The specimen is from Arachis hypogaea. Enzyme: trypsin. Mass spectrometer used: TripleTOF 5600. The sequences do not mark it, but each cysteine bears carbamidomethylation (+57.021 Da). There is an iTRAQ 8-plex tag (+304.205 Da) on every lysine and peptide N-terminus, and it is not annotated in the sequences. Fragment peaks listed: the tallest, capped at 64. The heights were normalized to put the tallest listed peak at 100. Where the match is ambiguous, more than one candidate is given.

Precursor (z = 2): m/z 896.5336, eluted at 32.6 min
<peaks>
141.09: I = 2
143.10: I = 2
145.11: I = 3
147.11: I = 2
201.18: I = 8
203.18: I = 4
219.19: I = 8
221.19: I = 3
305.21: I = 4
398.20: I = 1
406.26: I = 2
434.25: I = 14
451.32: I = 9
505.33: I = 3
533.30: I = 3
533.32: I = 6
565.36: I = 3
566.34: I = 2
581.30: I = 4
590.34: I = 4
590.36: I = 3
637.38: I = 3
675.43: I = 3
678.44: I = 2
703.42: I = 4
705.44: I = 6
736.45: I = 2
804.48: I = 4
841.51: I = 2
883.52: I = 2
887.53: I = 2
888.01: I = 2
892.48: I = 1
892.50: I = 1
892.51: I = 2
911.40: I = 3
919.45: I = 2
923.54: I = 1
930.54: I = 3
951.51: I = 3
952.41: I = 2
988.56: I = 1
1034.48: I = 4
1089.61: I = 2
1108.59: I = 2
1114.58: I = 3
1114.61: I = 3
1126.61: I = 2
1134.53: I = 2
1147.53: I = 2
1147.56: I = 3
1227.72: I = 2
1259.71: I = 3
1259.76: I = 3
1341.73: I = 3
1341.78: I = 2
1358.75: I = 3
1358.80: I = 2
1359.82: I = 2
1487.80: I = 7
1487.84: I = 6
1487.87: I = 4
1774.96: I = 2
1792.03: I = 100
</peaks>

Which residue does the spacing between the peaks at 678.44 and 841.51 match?
Delta = 163.07; match: tyrosine (Y) (residue mass 163.06).

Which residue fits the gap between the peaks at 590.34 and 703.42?
The spacing comes out at 113.08. That corresponds to leucine or isoleucine (L/I), residue mass 113.08.

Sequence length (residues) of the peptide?
Number of residues: 10.

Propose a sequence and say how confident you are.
{"EVGLTFYLNK": "99%"}

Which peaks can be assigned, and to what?
ion	m/z
y1	451.32
y2	565.36
y3	678.44
y4	841.51
y5	988.56
y6	1089.61
y8	1259.71
y9	1358.80
b1	434.25
b2	533.32
b3	590.34
b4	703.42
b5	804.48
b7	1114.61
b9	1341.73
y9-NH3	1341.78
a1	406.26
a2	505.33
a4	675.43
precursor-H2O^2+	887.53
precursor-NH3^2+	888.01
precursor	1792.03
tag ion	305.21

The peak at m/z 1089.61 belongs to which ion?
m/z 1089.61, ion y6, the last 6 residues (TFYLNK), charge 1+.

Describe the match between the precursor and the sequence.
Against the calculated m/z of 896.5269, the error is +7.5 ppm.

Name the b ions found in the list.
b1, b2, b3, b4, b5, b7 and b9.